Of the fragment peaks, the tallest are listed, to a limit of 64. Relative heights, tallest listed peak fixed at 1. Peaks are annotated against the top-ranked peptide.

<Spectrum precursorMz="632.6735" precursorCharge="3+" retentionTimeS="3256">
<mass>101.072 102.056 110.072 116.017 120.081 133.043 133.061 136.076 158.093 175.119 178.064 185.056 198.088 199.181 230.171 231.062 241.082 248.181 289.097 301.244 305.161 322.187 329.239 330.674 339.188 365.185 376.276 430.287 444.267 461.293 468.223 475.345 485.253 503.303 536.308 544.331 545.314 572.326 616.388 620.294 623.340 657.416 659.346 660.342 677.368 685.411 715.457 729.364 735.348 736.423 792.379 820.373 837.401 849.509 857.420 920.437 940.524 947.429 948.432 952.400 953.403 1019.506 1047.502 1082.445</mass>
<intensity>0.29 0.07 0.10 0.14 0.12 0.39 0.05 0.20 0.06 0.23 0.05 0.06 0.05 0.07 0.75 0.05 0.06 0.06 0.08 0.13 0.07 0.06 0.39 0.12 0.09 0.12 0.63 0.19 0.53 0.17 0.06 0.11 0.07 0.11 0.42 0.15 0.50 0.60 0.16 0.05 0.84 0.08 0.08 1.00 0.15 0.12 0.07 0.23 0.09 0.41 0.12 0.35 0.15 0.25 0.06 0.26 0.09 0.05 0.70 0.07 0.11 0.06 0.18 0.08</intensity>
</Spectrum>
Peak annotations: 660.342 = b4 | 623.340 = y3 | 230.171 = tag ion | 948.432 = b6 | 376.276 = y1 | 545.314 = b3 | 536.308 = y2 | 736.423 = y4 | 133.043 = imm. C(cam) | 329.239 = b1 | 820.373 = b5 | 101.072 = imm. Q | 920.437 = a6 | 849.509 = y5 | 430.287 = b2 | 1047.502 = b7 | 301.244 = a1 | 792.379 = a5 | 289.097 = int C[Carbamidomethyl]Q | 1019.506 = a7 | 231.062 = int DD
Matches:
#1 [TMT6plex]-VTDDC[Carbamidomethyl]QVLLSC[Carbamidomethyl]K[TMT6plex] (high)
PTMs: a TMT 6/10/11-plex tag on the N-terminus, carbamidomethylation on C5, carbamidomethylation on C11 and a TMT 6/10/11-plex tag on K12; Formula: C74[13C]8H140N18[15N]2O26S2; Theoretical neutral mass: 1894.9898 Da; Precursor error: +4.7 ppm; Bonds covered: 11 of 11; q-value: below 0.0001; From protein: Myomesin-3 (Myom3, A2ABU4); Protein positions: 1132-1143; Species: Mus musculus
Another precursor seems to contribute: [TMT6plex]-VDQLQEGC[Carbamidomethyl]SYYFR [z=3] - 175.119 = y1 | 322.187 = y2 | 444.267 = b2 | 485.253 = y3 | 572.326 = b3 | 685.411 = b4 | 735.348 = y5 | 952.400 = y7

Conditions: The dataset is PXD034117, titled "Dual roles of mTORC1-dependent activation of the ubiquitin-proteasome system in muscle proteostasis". The origin of the sample is Mus musculus. Experimental condition: material: skeletal muscle. The protein sample was treated with trypsin for digestion. The instrument used was Q Exactive HF.